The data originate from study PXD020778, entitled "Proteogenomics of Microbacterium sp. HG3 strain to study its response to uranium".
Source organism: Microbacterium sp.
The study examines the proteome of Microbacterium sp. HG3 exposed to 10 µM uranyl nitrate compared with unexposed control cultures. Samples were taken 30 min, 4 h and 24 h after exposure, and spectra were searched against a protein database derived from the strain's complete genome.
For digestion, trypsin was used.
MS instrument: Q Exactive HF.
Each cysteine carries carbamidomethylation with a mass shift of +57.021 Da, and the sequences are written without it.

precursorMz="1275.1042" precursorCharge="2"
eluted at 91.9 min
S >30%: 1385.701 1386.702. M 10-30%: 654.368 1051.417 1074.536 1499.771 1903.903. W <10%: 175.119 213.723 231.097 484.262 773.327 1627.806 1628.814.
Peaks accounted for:
175.119 → y1
484.262 → y4
654.368 → y6
1074.536 → y9
1385.701 → y12
1627.806 → y14
231.097 → b2
1051.417 → b10
773.327 → b8-H2O
1386.702 → y12 iso1
1628.814 → y14 iso1
Peptide matches:
1. TETDSLGSMEIPVDAYWGIHTAR (confidence 90%)
Modified residues: none; Calculated monoisotopic mass: 2548.1904 Da; Observed mass: 2548.194 Da